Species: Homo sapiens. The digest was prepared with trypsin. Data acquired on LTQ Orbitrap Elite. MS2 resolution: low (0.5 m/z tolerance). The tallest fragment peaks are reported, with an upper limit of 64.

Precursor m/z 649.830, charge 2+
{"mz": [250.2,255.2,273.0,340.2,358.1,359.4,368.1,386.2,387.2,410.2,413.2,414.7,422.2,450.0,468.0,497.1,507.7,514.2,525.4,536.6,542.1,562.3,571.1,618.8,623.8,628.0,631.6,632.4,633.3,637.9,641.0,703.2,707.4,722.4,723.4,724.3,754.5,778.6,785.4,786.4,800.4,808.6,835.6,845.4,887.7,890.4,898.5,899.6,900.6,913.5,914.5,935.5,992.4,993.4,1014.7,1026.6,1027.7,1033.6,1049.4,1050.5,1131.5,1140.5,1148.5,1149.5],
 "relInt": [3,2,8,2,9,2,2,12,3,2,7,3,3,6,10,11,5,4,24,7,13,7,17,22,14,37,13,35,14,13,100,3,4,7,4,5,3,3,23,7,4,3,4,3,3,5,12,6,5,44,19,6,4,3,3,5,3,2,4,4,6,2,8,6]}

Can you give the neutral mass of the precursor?
1297.645 Da, calculated as (m/z − 1.00728) × 2.

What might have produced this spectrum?
GTNIQENEYVK[Label:2H(4)], probability 99%

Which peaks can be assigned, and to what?
250.2: y2 | 413.2: y3 | 542.1: y4 | 785.4: y6 | 913.5: y7 | 1026.6: y8 | 1140.5: y9 | 571.1: y9 2+ | 386.2: b4 | 514.2: b5 | 1049.4: b9 | 1148.5: b10 | 255.2: b3-H2O | 1131.5: b10-NH3 | 358.1: a4 | 641.0: parent-H2O 2+ | 387.2: b4 M+1 | 786.4: y6 M+1 | 914.5: y7 M+1 | 1027.7: y8 M+1 | 1149.5: b10 M+1

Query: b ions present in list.
b4, b5, b9 and b10.

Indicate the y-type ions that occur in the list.
y2, y3, y4, y6, y7, y8 and y9.